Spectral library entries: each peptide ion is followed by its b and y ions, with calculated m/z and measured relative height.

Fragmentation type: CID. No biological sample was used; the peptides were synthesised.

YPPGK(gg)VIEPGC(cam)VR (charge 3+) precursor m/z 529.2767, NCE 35
175.119 (2) [y1]
246.123 (1) [y4++]
261.123 (17) [b2]
274.187 (4) [y2]
294.650 (63) [y5++]
329.171 (2) [b5++]
358.176 (1) [b3]
359.171 (3) [y6++]
378.706 (5) [b6++]
415.198 (4) [b4]
434.218 (8) [y3]
435.248 (28) [b7++]
465.247 (4) [y8++]
491.239 (26) [y4]
499.769 (95) [b8++]
548.295 (3) [b9++]
576.806 (2) [b10++]
586.316 (5) [y9++]
588.292 (100) [y5]
614.827 (4) [y10++]
656.821 (2) [b11++]
657.336 (8) [b5]
663.353 (81) [y11++]
706.356 (3) [b12++]
711.880 (5) [y12++]
717.335 (21) [y6]
756.404 (11) [b6]
830.419 (4) [y7]
869.488 (6) [b7]
929.487 (2) [y8]
998.531 (16) [b8]

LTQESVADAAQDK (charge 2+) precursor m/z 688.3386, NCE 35
215.139 (2) [b2]
262.140 (7) [y2]
343.198 (7) [b3]
359.672 (6) [y7++]
390.198 (11) [y3]
409.206 (2) [y8++]
452.722 (3) [y9++]
461.235 (24) [y4]
472.240 (17) [b4]
517.243 (6) [y10++]
532.273 (23) [y5]
559.272 (12) [b5]
581.273 (56) [y11++]
631.797 (19) [y12++]
647.299 (48) [y6]
658.341 (34) [b6]
718.337 (100) [y7]
729.378 (10) [b7]
817.405 (34) [y8]
844.405 (10) [b8]
904.437 (49) [y9]
915.442 (12) [b9]
986.479 (14) [b10]
1033.480 (35) [y10]
1114.537 (8) [b11]
1161.538 (10) [y11]
1229.564 (6) [b12]

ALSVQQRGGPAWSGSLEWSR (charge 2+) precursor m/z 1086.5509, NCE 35
371.229 (9) [b4]
448.230 (50) [y3]
497.775 (5) [b10++]
499.287 (8) [b5]
533.294 (9) [b11++]
577.273 (21) [y4]
626.333 (12) [b12++]
627.346 (6) [b6]
638.309 (6) [y11++]
666.820 (6) [y12++]
669.849 (6) [b13++]
690.357 (8) [y5]
695.331 (3) [y13++]
698.360 (8) [b14++]
741.876 (8) [b15++]
773.381 (20) [y14++]
777.389 (17) [y6]
783.447 (53) [b7]
798.418 (6) [b16++]
834.410 (70) [y7]
837.411 (15) [y15++]
840.469 (27) [b8]
862.939 (9) [b17++]
897.490 (38) [b9]
901.440 (8) [y16++]
921.442 (76) [y8]
950.974 (30) [y17++]
955.979 (27) [b18++]
994.543 (30) [b10]
999.495 (15) [b19++]
1051.032 (71) [y19++]
1065.580 (52) [b11]
1107.522 (23) [y9]
1178.559 (6) [y10]
1251.659 (38) [b12]
1275.612 (44) [y11]
1332.633 (50) [y12]
1338.691 (23) [b13]
1389.655 (100) [y13]
1395.713 (9) [b14]
1482.745 (14) [b15]
1545.756 (3) [y14]
1595.829 (11) [b16]
1724.871 (70) [b17]
1910.951 (5) [b18]
1997.983 (18) [b19]